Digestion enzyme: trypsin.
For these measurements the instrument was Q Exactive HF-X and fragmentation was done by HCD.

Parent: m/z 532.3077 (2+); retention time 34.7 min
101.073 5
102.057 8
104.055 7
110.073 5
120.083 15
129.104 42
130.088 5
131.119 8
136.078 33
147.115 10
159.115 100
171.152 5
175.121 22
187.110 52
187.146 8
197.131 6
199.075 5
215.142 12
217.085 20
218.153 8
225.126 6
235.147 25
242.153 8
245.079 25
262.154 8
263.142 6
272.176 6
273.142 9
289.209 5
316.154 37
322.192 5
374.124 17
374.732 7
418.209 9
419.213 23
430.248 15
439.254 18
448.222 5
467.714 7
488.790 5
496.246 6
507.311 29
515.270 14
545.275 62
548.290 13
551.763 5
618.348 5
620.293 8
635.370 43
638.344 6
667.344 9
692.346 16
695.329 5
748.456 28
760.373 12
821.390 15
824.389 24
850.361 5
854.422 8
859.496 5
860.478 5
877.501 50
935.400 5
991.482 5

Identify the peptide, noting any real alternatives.
SVEIQGFKR (prob. 98%)

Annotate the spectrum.
101.07: imm Q
102.06: imm E
120.08: imm F
159.12: a2
175.12: y1
187.11: b2
242.15: int. IQ
316.15: b3
374.73: y6²⁺
430.25: y7-H2O²⁺
439.25: y7²⁺
488.79: y8²⁺
507.31: y4
618.35: y5-NH3
635.37: y5
748.46: y6
859.50: y7-H2O
860.48: y7-NH3
877.50: y7

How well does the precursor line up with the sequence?
The deviation from the calculated m/z of 532.2984 is +17.5 ppm.

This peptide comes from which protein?
UDP-N-acetylglucosamine--N-acetylmuramyl-(pentapeptide) pyrophosphoryl-undecaprenol N-acetylglucosamine transferase (murG, A0A5F0MDH7, Carnobacterium divergens), residues 56 to 64; number of other genes with the same peptide: 1.

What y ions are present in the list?
y1, y4, y5, y6, y7 and y8.